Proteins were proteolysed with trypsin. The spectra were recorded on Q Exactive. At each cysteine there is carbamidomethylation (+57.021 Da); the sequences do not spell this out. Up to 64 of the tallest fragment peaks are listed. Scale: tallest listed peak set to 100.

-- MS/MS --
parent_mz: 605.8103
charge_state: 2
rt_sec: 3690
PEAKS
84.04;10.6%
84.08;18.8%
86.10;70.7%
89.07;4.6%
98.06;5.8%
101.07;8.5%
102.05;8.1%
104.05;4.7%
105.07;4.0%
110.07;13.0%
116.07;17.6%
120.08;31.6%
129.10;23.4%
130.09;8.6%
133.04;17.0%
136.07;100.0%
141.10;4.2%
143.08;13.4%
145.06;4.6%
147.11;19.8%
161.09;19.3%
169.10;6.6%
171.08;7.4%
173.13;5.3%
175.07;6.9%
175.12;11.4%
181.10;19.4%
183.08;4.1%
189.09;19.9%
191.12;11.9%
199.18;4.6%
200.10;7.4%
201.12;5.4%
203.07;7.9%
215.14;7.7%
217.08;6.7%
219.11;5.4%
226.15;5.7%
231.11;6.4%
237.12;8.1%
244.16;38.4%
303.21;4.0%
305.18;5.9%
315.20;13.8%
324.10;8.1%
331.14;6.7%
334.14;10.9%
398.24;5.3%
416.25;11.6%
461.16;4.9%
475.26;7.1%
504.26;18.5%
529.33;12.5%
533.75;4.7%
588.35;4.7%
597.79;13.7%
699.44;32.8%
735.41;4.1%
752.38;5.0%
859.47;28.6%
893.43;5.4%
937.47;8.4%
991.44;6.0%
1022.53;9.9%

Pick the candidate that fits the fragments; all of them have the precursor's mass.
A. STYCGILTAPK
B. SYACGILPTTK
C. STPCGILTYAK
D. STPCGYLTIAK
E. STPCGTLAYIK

A, that is, STYCGILTAPK.

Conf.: 99%
Marked peaks: immonium Y at 136.07 | immonium L/I at 86.10 | y2 at 244.16 | y7 at 699.44 | y8 at 859.47 | y1-H2O at 129.10 | b2 at 189.09 | y1 at 147.11 | a2 at 161.09 | immonium K-NH3 at 84.08 | immonium C(cam) at 133.04 | y3 at 315.20 | y5 at 529.33 | y4 at 416.25 | b3-H2O at 334.14 | y9 at 1022.53 | y1-NH3 at 130.09 | internal YC at 324.10 | internal LT at 215.14 | b2-H2O at 171.08 | internal CGI at 331.14 | internal AP at 169.10 | y2-H2O at 226.15 | y4-H2O at 398.24 | internal AP-CO at 141.10